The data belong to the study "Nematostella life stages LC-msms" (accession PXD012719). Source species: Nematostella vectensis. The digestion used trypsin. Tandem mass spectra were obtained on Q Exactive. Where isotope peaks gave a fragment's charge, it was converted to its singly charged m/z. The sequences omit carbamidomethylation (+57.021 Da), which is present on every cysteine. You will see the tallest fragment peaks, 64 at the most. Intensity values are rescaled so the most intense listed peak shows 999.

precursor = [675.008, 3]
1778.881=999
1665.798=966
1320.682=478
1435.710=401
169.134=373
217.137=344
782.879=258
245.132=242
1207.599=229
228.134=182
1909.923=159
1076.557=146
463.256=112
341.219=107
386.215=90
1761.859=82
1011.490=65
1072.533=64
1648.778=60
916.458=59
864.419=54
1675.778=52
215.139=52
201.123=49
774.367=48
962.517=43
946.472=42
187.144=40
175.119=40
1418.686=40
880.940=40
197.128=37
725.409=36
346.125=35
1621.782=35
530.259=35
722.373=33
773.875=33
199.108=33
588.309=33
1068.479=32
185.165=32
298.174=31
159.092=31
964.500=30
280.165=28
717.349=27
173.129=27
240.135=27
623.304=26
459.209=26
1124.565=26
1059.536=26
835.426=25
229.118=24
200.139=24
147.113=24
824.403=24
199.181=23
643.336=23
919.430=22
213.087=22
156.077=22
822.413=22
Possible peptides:
  LMLTEDLMNGYSIRPGGR (confidence 0.99)
Modified residues: none
Theoretical neutral mass: 2022.0027 Da
Explained intensity: 75%
Bond coverage: 11 of 17
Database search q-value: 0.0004
Measured neutral mass: 2022.002 Da
Marked peaks: 175.119 [y1], 386.215 [y4], 962.517 [y9], 1076.557 [y10], 1207.599 [y11], 1320.682 [y12], 1435.710 [y13], 782.879 [y14^2], 1665.798 [y15], 1778.881 [y16], 1909.923 [y17], 245.132 [b2], 588.309 [b5], 725.409 [y7-17], 1059.536 [y10-17], 1418.686 [y13-17], 773.875 [y14-18^2], 774.367 [y14-17^2], 1648.778 [y15-17], 824.403 [y15-18^2], 1761.859 [y16-17], 880.940 [y16-18^2], 217.137 [a2], 173.129 [internal SI-28], 187.144 [internal LT-28], 197.128 [internal LT-18], 201.123 [internal SI], 215.139 [internal LT], 229.118 [internal DL], 346.125 [internal TED], 459.209 [internal LTED]